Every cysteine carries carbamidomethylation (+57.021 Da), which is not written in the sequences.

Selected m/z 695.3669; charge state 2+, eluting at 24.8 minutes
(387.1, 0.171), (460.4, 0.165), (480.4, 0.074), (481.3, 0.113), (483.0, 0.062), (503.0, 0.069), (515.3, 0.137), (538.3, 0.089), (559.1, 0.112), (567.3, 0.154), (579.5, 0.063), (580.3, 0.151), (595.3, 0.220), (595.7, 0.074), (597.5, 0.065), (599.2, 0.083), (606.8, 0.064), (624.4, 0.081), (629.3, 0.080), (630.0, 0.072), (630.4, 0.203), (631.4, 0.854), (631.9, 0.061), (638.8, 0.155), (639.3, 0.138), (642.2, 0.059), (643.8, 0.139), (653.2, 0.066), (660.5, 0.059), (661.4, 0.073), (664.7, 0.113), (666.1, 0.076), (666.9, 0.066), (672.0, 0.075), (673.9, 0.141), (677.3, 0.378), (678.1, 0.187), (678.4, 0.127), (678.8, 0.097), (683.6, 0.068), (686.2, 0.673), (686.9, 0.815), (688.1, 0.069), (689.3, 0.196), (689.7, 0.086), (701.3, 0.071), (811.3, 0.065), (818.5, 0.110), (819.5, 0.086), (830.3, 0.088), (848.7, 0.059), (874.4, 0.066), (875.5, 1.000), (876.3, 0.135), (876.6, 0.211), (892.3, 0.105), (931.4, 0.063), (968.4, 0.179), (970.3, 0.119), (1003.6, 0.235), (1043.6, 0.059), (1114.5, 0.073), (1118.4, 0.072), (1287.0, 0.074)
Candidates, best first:
1. LSGEKGEQTLATR (very high)
Chemical formula: C57H100N18O22
Precursor error: -4.8 ppm
Explained intensity: 33%
From protein: cGMP-dependent protein kinase (AB1Y20_020340, A0AB34JUU7)
Residues: 73-85
Organism: Prymnesium parvum
Stretches of unproven order: G3-E4, Q8-T9, A11-R13
Explained peaks: 460.4 is y4, 689.3 is y6 +QT, 818.5 is y7 +E, 875.5 is y8 +G, 1003.6 is y9 +K, 595.3 is y11 2+ +GE, 638.8 is y12 2+ +S, 387.1 is b4, 515.3 is b5 +K, 701.3 is b7 +GE, 1043.6 is b10 +QTL, 811.3 is b8-H2O, 686.2 is p-H2O 2+

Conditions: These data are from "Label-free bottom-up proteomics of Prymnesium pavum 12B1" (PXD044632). This one is from Prymnesium parvum. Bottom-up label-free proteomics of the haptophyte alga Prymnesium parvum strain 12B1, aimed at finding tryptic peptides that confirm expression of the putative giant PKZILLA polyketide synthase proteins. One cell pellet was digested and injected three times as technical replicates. Experimental condition: strain: 12B1; material: lyophilized cell pellet; extract: tryptic peptides (urea/SDS lysate). The protease here was trypsin. Note that the data were acquired on Orbitrap Fusion with CID fragmentation. Fragment m/z values are accurate only to about 0.5.